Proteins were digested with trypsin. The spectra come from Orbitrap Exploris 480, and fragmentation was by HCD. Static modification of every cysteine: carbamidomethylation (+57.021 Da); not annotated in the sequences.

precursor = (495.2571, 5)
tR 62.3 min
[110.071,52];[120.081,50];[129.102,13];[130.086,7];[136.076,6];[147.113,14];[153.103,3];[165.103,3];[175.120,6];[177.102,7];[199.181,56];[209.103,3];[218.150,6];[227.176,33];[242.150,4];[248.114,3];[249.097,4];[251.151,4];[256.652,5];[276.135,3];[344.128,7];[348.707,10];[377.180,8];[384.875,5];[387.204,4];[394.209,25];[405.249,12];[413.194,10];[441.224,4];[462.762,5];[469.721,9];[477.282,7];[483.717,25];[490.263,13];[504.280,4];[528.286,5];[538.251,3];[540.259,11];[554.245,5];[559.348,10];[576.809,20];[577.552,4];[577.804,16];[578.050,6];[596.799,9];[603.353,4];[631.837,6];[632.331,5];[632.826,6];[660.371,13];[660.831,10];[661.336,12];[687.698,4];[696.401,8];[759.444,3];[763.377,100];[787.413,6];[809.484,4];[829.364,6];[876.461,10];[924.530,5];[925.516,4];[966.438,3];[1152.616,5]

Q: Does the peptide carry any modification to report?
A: Nope.

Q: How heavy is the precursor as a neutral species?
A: First m/z − 1.00728, then × 5: 2471.249 Da.

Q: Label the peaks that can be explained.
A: 199.181 int IL-CO, 110.071 immonium H, 120.081 immonium F, 227.176 int IL, 483.717 b8++, 576.809 y10++, 147.113 y1, 129.102 y1-H2O, 405.249 y7++, 661.336 b11++ iso1, 540.259 b9++, 413.194 b3, 559.348 y5, 348.707 y6++, 660.831 b11++, 596.799 b10++, 696.401 y6, 130.086 y1-NH3, 344.128 int PMD, 829.364 b7, 631.837 y11-H2O++, 218.150 y2, 1152.616 y10, 462.762 y8++, 384.875 y10+++, 632.331 y11-NH3++, 528.286 y9++, 251.151 int HI, 809.484 y7, 242.150 int LQ, 966.438 b8, 276.135 b2

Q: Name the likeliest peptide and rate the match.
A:
1. FQHPSTMHILQPMDIHVELAK	0.99

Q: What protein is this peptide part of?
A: Intermembrane lipid transfer protein VPS13C (Vps13c, Q8BX70), residues 771 to 791.

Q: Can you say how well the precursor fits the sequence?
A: Computed m/z 495.2563, giving +1.5 ppm error.

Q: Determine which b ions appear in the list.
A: b2, b3, b7, b8, b9, b10 and b11.